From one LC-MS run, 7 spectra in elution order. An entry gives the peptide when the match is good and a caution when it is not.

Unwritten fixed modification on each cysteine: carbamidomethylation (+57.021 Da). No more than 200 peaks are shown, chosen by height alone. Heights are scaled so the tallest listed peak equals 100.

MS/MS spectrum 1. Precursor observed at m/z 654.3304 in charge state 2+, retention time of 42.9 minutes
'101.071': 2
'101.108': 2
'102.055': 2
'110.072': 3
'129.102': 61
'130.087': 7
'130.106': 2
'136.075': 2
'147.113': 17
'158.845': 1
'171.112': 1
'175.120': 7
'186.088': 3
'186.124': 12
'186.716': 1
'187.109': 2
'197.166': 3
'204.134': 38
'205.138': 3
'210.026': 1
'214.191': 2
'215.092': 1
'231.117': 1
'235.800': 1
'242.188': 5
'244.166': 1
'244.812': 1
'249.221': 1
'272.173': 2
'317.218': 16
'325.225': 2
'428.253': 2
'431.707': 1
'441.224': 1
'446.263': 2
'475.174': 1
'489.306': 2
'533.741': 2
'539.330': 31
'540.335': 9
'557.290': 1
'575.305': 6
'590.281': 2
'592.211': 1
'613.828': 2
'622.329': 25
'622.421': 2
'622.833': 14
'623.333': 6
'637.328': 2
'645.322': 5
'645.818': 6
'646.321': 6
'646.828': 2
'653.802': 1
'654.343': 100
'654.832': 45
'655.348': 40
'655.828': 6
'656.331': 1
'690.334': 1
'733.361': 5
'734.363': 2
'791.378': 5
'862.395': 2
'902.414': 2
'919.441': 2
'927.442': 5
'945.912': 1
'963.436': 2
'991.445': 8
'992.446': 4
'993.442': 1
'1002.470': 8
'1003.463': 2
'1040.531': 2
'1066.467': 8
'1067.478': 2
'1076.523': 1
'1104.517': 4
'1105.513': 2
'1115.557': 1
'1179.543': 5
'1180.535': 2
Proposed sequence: KIM[Oxidation]QTDEEIGK
Confidence: secure
Monoisotopic mass: 1306.6439 Da
Cleavages seen: 10 of 10
Protein match: Dr1-associated corepressor (DRAP1, Q14919)
Matched peaks: y1 at 147.11, y2 at 204.13, y3 at 317.22, y4 at 446.26, y5 at 575.31, y6 at 690.33, y7 at 791.38, y8 at 919.44, y9 at 1066.47, y9++ at 533.74, y10 at 1179.54, y10++ at 590.28, b2 at 242.19, b6 at 733.36, b7 at 862.40, b7++ at 431.71, b8 at 991.45, b9 at 1104.52, y1-H2O at 129.10, y1-NH3 at 130.09, y2-H2O at 186.12, y2-NH3 at 187.11, y4-H2O at 428.25, y5-H2O at 557.29, y8-NH3 at 902.41, y9-CH4SO at 1002.47, y10-CH4SO at 1115.56, b3-CH4SO at 325.23, b8-CH4SO at 927.44, b9-CH4SO at 1040.53, a1 at 101.11, a2 at 214.19, a9 at 1076.52, precursor-CH4SO++ at 622.33, precursor-H2O++ at 645.32, precursor-NH3++ at 645.82, internal IG at 171.11, imm(Q) at 101.07, imm(E) at 102.06, y1-H2O 13C at 130.11, y2 13C at 205.14, precursor-CH4SO++ 13C at 622.83, precursor-CH4SO++ 13C2 at 623.33, precursor-NH3++ 13C at 646.32, precursor-NH3++ 13C2 at 646.83, b6 13C at 734.36, b8 13C at 992.45, b8 13C2 at 993.44, y9 13C at 1067.48, b9 13C at 1105.51

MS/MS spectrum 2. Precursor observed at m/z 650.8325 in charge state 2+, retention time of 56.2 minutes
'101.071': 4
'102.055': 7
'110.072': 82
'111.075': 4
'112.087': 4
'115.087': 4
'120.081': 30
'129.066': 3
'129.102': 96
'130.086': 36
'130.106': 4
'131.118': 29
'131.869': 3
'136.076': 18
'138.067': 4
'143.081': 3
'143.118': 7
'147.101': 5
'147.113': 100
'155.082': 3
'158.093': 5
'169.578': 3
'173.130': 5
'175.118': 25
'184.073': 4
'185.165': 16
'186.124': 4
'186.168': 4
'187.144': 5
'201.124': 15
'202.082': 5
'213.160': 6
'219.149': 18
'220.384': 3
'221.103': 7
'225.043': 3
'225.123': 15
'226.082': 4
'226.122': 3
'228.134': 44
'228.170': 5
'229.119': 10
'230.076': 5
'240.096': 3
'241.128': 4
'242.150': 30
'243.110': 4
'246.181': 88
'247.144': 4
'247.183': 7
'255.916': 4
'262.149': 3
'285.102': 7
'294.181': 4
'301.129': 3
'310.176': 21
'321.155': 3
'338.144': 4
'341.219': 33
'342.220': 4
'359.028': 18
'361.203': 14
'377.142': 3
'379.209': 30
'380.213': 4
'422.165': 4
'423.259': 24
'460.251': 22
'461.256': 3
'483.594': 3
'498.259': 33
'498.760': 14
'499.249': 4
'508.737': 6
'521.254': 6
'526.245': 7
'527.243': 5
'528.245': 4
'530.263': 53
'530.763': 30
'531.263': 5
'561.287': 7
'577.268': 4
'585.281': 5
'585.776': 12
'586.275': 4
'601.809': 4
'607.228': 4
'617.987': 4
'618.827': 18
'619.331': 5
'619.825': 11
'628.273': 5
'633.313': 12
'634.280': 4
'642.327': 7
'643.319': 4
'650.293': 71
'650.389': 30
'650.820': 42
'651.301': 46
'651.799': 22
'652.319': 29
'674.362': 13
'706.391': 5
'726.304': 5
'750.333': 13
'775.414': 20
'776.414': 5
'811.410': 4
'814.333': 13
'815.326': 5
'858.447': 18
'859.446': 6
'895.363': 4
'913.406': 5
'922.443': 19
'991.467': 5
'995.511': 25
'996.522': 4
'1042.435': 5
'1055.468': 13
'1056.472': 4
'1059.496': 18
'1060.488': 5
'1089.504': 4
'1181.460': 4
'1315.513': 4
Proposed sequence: LQHM[Oxidation]TLAEDVK
Confidence: secure
Monoisotopic mass: 1299.6493 Da
Cleavages seen: 9 of 10
Protein match: N-acylneuraminate-9-phosphatase (NANP, Q8TBE9)
Matched peaks: y1 at 147.11, y2 at 246.18, y3 at 361.20, y5 at 561.29, y6 at 674.36, y7 at 775.41, y8 at 922.44, y9 at 1059.50, y9++ at 530.26, b2 at 242.15, b3 at 379.21, b4 at 526.25, b7 at 811.41, b9 at 1055.47, y1-H2O at 129.10, y1-NH3 at 130.09, y2-H2O at 228.17, y9-CH4SO at 995.51, y9-CH4SO++ at 498.26, y9-H2O++ at 521.25, y10-H2O++ at 585.28, y10-NH3++ at 585.78, b2-NH3 at 225.12, precursor-CH4SO++ at 618.83, precursor-NH3++ at 642.33, internal HM[Oxidation] at 285.10, imm(Q) at 101.07, imm(E) at 102.06, imm(H) at 110.07, imm(H) 13C at 111.08, y1-H2O 13C at 130.11, y2 13C at 247.18, b3 13C at 380.21, y9-CH4SO++ 13C at 498.76, b4 13C at 527.24, y9++ 13C at 530.76, y9++ 13C2 at 531.26, y10-NH3++ 13C at 586.28, precursor-CH4SO++ 13C at 619.33, y7 13C at 776.41, y9-CH4SO 13C at 996.52, b9 13C at 1056.47

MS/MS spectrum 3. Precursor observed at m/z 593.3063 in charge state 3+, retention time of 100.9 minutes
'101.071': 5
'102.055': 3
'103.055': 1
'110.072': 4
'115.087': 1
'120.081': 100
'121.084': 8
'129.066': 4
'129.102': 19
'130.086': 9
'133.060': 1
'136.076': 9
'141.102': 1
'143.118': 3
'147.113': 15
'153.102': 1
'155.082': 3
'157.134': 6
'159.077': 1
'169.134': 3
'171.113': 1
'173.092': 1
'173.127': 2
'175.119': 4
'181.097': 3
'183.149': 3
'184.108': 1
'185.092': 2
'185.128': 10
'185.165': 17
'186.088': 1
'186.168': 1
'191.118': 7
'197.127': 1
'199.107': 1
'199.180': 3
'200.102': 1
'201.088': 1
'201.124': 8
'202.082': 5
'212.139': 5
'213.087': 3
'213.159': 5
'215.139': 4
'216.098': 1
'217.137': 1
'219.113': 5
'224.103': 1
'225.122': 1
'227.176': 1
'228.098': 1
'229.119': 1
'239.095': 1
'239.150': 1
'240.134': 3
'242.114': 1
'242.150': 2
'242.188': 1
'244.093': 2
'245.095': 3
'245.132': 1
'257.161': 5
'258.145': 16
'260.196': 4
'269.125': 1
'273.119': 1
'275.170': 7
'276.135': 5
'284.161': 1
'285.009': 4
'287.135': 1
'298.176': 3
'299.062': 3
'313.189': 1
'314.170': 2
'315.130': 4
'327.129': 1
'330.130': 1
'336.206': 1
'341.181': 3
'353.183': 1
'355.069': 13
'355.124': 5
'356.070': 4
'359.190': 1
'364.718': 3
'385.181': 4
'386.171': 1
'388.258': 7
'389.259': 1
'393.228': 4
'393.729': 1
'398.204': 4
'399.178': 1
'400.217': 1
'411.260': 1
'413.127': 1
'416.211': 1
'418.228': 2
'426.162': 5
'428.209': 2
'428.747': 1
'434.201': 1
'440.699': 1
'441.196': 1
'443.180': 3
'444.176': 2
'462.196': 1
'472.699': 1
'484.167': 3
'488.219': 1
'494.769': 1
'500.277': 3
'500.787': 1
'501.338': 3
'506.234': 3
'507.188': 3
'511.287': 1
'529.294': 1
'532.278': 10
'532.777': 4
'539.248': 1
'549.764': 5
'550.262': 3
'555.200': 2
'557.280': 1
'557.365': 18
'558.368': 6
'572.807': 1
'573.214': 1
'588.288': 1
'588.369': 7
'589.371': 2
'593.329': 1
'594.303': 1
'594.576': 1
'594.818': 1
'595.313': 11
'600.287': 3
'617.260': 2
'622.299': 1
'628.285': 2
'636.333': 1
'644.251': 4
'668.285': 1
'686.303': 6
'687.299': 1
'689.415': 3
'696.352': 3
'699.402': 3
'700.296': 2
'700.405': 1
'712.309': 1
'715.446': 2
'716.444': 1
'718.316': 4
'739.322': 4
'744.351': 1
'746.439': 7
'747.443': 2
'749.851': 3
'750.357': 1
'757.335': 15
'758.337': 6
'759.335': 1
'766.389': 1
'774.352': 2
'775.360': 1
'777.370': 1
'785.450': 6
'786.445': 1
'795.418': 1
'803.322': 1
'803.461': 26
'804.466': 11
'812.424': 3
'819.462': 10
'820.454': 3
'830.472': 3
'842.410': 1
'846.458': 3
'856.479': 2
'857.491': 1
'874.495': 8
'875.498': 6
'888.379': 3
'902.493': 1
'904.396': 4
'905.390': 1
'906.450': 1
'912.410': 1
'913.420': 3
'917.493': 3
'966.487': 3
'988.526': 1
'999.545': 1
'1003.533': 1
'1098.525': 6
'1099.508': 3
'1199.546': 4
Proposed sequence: IAEEN[Deamidated]GAAFAGGTSLIQK
Confidence: secure
Monoisotopic mass: 1776.8894 Da
Cleavages seen: 13 of 17
Protein match: Large ribosomal subunit protein uL1m (MRPL1, Q9BYD6)
Matched peaks: y1 at 147.11, y2 at 275.17, y3 at 388.26, y4 at 501.34, y5 at 588.37, y6 at 689.42, y7 at 746.44, y8 at 803.46, y9 at 874.50, y10++ at 511.29, b2 at 185.13, b3 at 314.17, b7 at 686.30, b8 at 757.34, b9 at 904.40, y1-H2O at 129.10, y1-NH3 at 130.09, y2-H2O at 257.16, y2-NH3 at 258.15, y6-H2O++ at 336.21, y7-H2O++ at 364.72, y8-H2O at 785.45, y8-H2O++ at 393.23, y9-H2O at 856.48, y9-H2O++ at 428.75, b7-H2O at 668.29, b8-H2O at 739.32, a2 at 157.13, internal GA at 129.07, internal GT at 159.08, internal AE-CO at 173.09, internal SL-CO at 173.13, internal AGG at 186.09, internal AF-CO at 191.12, internal LI-CO at 199.18, internal GAA at 200.10, internal AE at 201.09, internal SL at 201.12, internal GGT at 216.10, internal AF at 219.11, internal LI at 227.18, internal IQ at 242.15, internal N[Deamidated]GA at 244.09, internal FAG at 276.14, internal AGGT at 287.14, internal N[Deamidated]GAA at 315.13, internal AEE at 330.13, internal GTSL at 359.19, imm(Q) at 101.07, imm(E) at 102.06, imm(F) at 120.08, imm(F) 13C at 121.08, y3 13C at 389.26, y8-H2O++ 13C at 393.73, y5 13C at 589.37, y7 13C at 747.44, b8 13C at 758.34, b8 13C2 at 759.34, y8 13C at 804.47, y9 13C at 875.50

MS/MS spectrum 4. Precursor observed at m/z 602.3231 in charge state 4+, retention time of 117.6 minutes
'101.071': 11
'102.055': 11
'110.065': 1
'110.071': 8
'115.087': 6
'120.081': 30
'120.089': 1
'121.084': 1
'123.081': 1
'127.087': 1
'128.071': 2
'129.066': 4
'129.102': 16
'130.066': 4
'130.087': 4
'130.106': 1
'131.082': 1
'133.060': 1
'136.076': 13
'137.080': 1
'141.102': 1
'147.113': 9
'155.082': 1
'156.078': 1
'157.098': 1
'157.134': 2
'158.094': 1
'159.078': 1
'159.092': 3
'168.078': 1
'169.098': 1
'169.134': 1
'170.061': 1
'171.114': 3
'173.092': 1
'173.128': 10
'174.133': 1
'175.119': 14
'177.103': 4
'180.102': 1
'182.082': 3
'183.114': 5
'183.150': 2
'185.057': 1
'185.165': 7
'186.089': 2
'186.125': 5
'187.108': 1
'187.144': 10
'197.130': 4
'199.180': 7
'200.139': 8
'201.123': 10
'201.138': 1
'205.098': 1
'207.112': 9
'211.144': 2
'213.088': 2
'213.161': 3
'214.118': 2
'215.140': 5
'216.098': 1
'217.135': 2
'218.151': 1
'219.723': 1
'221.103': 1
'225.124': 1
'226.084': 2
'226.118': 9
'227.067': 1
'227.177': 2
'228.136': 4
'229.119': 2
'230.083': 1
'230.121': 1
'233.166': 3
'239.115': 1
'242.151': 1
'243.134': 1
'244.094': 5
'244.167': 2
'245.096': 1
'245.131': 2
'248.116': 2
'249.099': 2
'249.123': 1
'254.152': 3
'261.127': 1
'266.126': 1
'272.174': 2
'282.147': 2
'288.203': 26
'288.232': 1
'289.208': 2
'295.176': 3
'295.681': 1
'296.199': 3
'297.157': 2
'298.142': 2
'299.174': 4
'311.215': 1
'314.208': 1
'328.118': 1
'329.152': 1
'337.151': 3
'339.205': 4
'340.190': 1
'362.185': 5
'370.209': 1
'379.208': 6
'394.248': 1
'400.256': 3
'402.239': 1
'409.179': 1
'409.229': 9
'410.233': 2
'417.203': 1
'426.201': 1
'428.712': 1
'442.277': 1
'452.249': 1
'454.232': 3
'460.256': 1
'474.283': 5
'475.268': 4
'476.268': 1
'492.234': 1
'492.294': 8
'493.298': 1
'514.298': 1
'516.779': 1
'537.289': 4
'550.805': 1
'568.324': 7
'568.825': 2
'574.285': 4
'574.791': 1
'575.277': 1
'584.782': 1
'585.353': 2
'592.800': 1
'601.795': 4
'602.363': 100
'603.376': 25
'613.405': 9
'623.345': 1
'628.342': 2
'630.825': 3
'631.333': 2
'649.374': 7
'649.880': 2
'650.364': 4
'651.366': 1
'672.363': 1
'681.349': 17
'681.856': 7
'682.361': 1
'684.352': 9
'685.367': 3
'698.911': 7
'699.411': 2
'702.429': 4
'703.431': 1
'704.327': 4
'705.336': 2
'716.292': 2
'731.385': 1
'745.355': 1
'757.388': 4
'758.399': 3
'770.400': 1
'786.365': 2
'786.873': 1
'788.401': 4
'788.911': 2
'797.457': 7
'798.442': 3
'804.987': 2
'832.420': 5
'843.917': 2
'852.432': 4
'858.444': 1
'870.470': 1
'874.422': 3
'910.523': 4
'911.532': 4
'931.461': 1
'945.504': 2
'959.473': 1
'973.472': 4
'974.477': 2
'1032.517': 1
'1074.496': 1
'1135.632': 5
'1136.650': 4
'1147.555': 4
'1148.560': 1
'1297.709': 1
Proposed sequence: QHIIPLENVTIDSIKDEGDLR via the M+1 peak
Confidence: probable
Not ruled out: QHIIPLEN[Deamidated]VTIDSIKDEGDLR - outside chance
A deamidated peptide is hard to tell from a heavier isotope of the unmodified one.
Monoisotopic mass: 2404.2598 Da
Cleavages seen: 15 of 20
Protein match: Pleckstrin homology domain-containing family F member 2 (PLEKHF2, Q9H8W4)
Matched peaks (top candidate): y1 at 175.12, y2 at 288.20, y4 at 460.26, y6 at 704.33, y7 at 832.42, y9 at 1032.52, y10 at 1147.56, y10++ at 574.29, y11++ at 630.83, y12++ at 681.35, y15++ at 852.43, b2 at 266.13, b3 at 379.21, b4 at 492.29, b5++ at 295.18, b6 at 702.43, b8 at 945.50, y1-NH3 at 158.09, y15-NH3++ at 843.92, b2-H2O at 248.12, b2-NH3 at 249.10, b3-NH3 at 362.19, b4-H2O at 474.28, b4-NH3 at 475.27, a1 at 101.07, internal VTI-H2O at 296.20, internal VTI at 314.21, internal PLEN at 454.23, imm(E) at 102.06, imm(H) at 110.07, y2 13C at 289.21, b4-NH3 13C at 476.27, b4 13C at 493.30, y10++ 13C at 574.79, y12++ 13C at 681.86, y12++ 13C2 at 682.36, b6 13C at 703.43, y6 13C at 705.34, y10 13C at 1148.56

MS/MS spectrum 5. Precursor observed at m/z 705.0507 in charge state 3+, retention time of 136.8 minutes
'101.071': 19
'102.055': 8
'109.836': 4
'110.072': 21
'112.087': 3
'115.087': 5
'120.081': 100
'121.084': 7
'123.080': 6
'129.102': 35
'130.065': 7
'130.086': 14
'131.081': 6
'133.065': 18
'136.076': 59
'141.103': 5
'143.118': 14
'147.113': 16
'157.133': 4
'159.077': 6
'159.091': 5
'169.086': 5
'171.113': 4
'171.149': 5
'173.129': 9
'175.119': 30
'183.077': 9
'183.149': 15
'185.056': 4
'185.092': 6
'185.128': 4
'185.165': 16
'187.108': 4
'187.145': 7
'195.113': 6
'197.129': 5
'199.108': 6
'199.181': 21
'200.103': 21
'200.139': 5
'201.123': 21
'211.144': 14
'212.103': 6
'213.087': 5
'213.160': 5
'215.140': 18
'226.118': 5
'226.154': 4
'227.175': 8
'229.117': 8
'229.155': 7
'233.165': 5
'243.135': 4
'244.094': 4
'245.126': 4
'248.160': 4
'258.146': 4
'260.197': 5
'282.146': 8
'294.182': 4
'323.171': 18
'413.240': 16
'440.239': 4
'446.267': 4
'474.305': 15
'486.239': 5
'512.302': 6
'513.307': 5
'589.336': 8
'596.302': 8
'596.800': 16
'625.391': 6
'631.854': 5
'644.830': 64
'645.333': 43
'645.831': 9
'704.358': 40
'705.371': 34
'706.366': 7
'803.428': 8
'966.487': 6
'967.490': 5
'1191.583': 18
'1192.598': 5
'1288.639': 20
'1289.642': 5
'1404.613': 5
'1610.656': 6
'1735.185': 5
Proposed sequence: AQPTTLVLPPQYVDDVISR via the M+1 peak
Confidence: probable
Monoisotopic mass: 2111.1263 Da
Cleavages seen: 8 of 18
Protein match: Mediator of RNA polymerase II transcription subunit 27 (MED27, Q6P2C8)
Matched peaks: y1 at 175.12, y4 at 474.31, y5 at 589.34, y7 at 803.43, y8 at 966.49, y10 at 1191.58, y10++ at 596.30, y11 at 1288.64, y11++ at 644.83, b2 at 200.10, y2-NH3 at 245.13, b2-NH3 at 183.08, internal PPQ at 323.17, internal PTTL at 413.24, internal PTTLVL at 625.39, imm(Q) at 101.07, imm(R-NH3) at 112.09, imm(Y) at 136.08, y10++ 13C at 596.80, y11++ 13C at 645.33, y11++ 13C2 at 645.83, y8 13C at 967.49, y11 13C at 1289.64

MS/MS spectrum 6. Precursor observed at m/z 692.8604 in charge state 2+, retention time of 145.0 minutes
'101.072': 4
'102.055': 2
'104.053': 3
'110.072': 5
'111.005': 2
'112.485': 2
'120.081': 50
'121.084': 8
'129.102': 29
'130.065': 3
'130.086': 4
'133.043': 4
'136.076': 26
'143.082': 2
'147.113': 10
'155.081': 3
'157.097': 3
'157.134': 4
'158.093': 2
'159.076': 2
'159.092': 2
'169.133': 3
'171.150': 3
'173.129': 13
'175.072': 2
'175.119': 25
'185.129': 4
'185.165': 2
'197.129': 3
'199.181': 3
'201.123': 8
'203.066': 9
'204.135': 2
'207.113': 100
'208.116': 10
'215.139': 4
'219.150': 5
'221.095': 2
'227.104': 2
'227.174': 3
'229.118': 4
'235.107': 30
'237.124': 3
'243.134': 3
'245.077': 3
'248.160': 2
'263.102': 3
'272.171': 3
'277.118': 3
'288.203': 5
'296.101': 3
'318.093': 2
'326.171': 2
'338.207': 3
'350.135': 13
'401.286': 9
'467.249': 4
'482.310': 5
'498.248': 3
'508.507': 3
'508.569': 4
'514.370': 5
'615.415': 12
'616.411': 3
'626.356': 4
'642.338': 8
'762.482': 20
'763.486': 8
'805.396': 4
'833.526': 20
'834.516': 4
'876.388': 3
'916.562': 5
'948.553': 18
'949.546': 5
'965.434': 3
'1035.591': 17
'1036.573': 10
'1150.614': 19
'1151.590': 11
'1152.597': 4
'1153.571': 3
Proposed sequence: SFDSN[Deamidated]AFTLLLR
Confidence: secure
Monoisotopic mass: 1383.7034 Da
Cleavages seen: 10 of 11
Protein match: COMM domain-containing protein 3 (COMMD3, Q9UBI1)
Matched peaks: y1 at 175.12, y2 at 288.20, y3 at 401.29, y4 at 514.37, y5 at 615.42, y6 at 762.48, y7 at 833.53, y8 at 948.55, y9 at 1035.59, y10 at 1150.61, b2 at 235.11, b3 at 350.14, y1-NH3 at 158.09, a2 at 207.11, internal DS-CO at 175.07, internal TL-H2O at 197.13, internal LL-CO at 199.18, internal DS at 203.07, internal TL at 215.14, internal LL at 227.17, internal FD at 263.10, internal DSN[Deamidated] at 318.09, imm(F) at 120.08, imm(F) 13C at 121.08, a2 13C at 208.12, y6 13C at 763.49

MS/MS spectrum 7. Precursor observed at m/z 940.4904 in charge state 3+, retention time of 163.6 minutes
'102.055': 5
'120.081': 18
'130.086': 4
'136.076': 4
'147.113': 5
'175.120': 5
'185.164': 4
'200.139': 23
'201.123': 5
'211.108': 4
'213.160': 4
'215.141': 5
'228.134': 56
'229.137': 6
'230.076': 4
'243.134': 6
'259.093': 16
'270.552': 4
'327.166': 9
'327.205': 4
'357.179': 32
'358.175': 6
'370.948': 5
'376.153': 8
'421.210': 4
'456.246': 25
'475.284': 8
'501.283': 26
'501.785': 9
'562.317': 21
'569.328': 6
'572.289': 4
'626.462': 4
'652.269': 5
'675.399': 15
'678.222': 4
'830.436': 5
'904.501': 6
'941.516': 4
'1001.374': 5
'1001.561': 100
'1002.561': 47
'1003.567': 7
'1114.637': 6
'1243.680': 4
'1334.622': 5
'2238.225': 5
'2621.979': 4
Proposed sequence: NLEVLNFFN[Deamidated]NQIEELPTQISSLQK
Confidence: outside chance
Not ruled out: NLEVLNFFNN[Deamidated]QIEELPTQISSLQK - outside chance; NLEVLNFFNNQ[Deamidated]IEELPTQISSLQK - outside chance
Localization is not certain.
Protein match: Ras suppressor protein 1 (RSU1, Q15404)
Matched peaks (top candidate): y1 at 147.11, y4 at 475.28, y5 at 562.32, y6 at 675.40, y8 at 904.50, y9 at 1001.56, y9++ at 501.28, y10 at 1114.64, y11 at 1243.68, b2 at 228.13, b3 at 357.18, b4 at 456.25, b5 at 569.33, b7 at 830.44, b11 at 1334.62, y1-NH3 at 130.09, b2-NH3 at 211.11, a2 at 200.14, internal VL-CO at 185.16, internal IS at 201.12, internal VL at 213.16, internal N[Deamidated]N at 230.08, internal LE at 243.13, internal EE at 259.09, internal PTQ at 327.17, imm(E) at 102.06, imm(F) at 120.08, b2 13C at 229.14, y9++ 13C at 501.79, y9 13C at 1002.56, y9 13C2 at 1003.57

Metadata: The sample under study is from Homo sapiens. Sample conditions: strain: primary erythroid progenitor (CFU-E) cells; material: whole cell lysate; clinical group: healthy donor; treatment: unstimulated, growth factor deprived; method: label-free LC-MS/MS, Q Exactive. Cleavage enzyme: trypsin. Precursor fragmentation: HCD.